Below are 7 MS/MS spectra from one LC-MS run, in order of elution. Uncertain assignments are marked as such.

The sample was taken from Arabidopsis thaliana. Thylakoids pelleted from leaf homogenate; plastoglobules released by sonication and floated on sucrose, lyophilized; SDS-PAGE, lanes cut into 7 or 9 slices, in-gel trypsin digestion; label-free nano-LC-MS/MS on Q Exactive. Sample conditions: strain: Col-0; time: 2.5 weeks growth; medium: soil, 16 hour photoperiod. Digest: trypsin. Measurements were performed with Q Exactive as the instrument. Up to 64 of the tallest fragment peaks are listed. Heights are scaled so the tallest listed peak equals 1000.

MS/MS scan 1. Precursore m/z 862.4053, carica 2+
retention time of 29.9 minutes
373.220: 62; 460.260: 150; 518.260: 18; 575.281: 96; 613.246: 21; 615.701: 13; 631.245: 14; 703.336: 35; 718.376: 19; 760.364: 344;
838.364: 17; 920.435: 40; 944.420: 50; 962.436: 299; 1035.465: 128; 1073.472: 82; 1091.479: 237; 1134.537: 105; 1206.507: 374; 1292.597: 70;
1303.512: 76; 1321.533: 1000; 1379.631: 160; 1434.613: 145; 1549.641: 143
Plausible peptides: {"ASSVSSAVDSDSLVEDR": "90%"}
Mods: none
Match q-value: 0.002
Protein: ABC transporter I family member 6, chloroplastic (ABCI6, Q9CAF5)
Protein positions: 67-83
Peptide ends: one end was not made by the enzyme
Stretches of unproven order: A1-V4, S6-A7, S10-D11, S12-L13, V14-R17
Ions assigned: 1379.631 (y13) | 1035.465 (y9) | 1134.537 (y10) | 1292.597 (y12) | 920.435 (y8) | 718.376 (y6) | 518.260 (y4)

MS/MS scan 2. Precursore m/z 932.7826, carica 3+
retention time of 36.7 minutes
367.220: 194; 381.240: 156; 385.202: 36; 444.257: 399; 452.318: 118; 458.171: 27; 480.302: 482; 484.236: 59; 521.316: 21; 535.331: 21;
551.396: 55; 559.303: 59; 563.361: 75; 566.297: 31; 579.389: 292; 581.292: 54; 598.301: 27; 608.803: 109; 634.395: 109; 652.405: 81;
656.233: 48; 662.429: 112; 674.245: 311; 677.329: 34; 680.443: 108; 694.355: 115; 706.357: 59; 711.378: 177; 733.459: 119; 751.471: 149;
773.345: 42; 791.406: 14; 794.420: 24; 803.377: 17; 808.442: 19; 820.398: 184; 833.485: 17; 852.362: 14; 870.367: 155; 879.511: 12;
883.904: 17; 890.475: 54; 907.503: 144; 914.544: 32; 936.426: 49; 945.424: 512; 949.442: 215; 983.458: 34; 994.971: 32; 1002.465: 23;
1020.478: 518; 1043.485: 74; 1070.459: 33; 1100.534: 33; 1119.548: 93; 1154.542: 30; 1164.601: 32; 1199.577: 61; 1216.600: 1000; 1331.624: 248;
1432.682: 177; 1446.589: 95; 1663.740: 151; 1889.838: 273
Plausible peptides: {"GAQQVNLPVPEGC[Propionamide]TDPVAENFDPTAR": "75%"}
Ions assigned: 1216.600 (y11) | 1020.478 (y9) | 945.424 (y17++) | 444.257 (y4) | 674.245 (int(PEGC[Propionamide]TD)) | 1889.838 (y17) | 1331.624 (y12) | 949.442 (y8) | 820.398 (y7) | 711.378 (b7) | 1432.682 (y13) | 1663.740 (y15) | 907.503 (b9) | 694.355 (b7-NH3) | 608.803 (y11++) | 1119.548 (y10) | 1043.485 (y19++) | 1199.577 (y11-NH3) | 706.357 (y6) | 890.475 (b9-NH3) | 936.426 (y17-H2O++) | 458.171 (int(PEGC[Propionamide])) | 598.301 (b6) | 1002.465 (y9-H2O) | 808.442 (b8) | 803.377 (y7-NH3) | 791.406 (b8-NH3) | 879.511 (a9)

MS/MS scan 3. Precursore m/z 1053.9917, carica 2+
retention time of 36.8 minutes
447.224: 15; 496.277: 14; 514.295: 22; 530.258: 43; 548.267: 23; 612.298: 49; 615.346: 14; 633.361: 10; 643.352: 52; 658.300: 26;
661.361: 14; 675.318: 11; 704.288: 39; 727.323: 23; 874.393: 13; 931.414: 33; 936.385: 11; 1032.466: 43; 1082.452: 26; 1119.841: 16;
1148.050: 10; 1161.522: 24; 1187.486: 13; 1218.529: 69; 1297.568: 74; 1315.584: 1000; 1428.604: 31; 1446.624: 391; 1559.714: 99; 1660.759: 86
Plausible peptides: {"FVAETIMPGETGFDSYGASK": "99%"}
Mods: none
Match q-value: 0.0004
Peptide ends: one end was not made by the enzyme
Stretches of unproven order: F1-E4, S15-K20
Ions assigned: 1315.584 (y13) | 1446.624 (y14) | 1559.714 (y15) | 1660.759 (y16) | 1297.568 (y13-H2O) | 1218.529 (y12) | 643.352 (b6-H2O) | 612.298 (y6) | 1032.466 (y10) | 530.258 (b5-H2O) | 931.414 (y9) | 1428.604 (y14-H2O) | 658.300 (y13++) | 1161.522 (y11) | 548.267 (b5) | 727.323 (y7) | 447.224 (b4) | 661.361 (b6) | 874.393 (y8) | 633.361 (a6)

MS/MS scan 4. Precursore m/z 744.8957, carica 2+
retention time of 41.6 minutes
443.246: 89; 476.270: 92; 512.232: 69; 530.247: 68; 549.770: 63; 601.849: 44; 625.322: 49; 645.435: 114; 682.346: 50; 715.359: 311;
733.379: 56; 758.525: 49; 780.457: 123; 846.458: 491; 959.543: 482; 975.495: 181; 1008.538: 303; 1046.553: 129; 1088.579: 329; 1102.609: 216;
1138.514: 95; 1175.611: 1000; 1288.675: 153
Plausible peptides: {"AEISELIT[Formyl]QLESK": "70%", "AEISELITQLES[Formyl]K": "15%"}
These differ only in where the modification sits.
Ions assigned for the leading candidate: 1175.611 (y10) | 846.458 (y7) | 959.543 (y8) | 1088.579 (y9) | 715.359 (y6-H2O) | 1288.675 (y11) | 476.270 (y4) | 443.246 (int(ISEL)) | 512.232 (b5-H2O) | 530.247 (b5) | 733.379 (y6) | 625.322 (b6-H2O)

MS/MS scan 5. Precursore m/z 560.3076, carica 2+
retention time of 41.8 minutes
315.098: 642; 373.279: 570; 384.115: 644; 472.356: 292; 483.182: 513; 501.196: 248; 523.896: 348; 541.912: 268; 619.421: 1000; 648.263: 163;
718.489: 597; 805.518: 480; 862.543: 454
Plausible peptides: {"[Formyl]-GDGGSVFVLIK": "90%"}
Mods: formylation on the N-terminus
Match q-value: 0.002
Stretches of unproven order: G1-G3, L9-K11
Ions assigned: 619.421 (y5) | 384.115 (b5-H2O) | 315.098 (b4) | 718.489 (y6) | 373.279 (y3) | 483.182 (b6-H2O) | 805.518 (y7) | 862.543 (y8) | 472.356 (y4) | 501.196 (b6) | 648.263 (b7)

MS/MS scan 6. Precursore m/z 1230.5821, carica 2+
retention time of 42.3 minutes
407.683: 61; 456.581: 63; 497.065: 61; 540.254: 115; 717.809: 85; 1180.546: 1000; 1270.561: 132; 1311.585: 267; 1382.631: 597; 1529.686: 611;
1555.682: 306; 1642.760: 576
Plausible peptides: {"NFGVGADGVIFAMPGVNGTDYAMR as its M+1 isotope": "90%"}
Mods: none
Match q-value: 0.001
Stretches of unproven order: N1-V9, P14-D20, Y21-R24
Ions assigned: 1180.546 (y11) | 1529.686 (y14) | 1382.631 (y13) | 1642.760 (y15) | 1311.585 (y12) | 540.254 (y4)

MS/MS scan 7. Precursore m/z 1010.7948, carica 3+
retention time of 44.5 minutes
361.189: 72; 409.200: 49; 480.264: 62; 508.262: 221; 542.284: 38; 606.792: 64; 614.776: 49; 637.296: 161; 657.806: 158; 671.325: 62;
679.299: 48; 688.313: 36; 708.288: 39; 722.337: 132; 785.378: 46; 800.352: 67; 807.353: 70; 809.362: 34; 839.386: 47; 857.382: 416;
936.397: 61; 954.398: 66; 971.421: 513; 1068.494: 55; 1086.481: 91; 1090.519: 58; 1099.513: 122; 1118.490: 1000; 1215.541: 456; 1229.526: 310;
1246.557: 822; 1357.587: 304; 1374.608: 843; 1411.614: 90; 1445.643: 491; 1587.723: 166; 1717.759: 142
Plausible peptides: {"GFGFVTM[Oxidation]STAAEVEAAAQQFNGYEFEGR": "90%"}
Mods: oxidation on M7
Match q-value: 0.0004
Stretches of unproven order: G1-V5, T6-A11, V13-E14, E24-F25, E26-R28
Ions assigned: 1118.490 (y9) | 1374.608 (y11) | 1246.557 (y10) | 971.421 (y8) | 1445.643 (y12) | 1215.541 (b12) | 857.382 (y7) | 1229.526 (y10-NH3) | 1357.587 (y11-NH3) | 508.262 (b5) | 1587.723 (y14) | 637.296 (y5) | 1086.481 (b11) | 361.189 (y3) | 800.352 (y6) | 954.398 (y8-NH3) | 480.264 (a5) | 1068.494 (b11-H2O) | 614.776 (y10-H2O++) | 679.299 (y11-NH3++)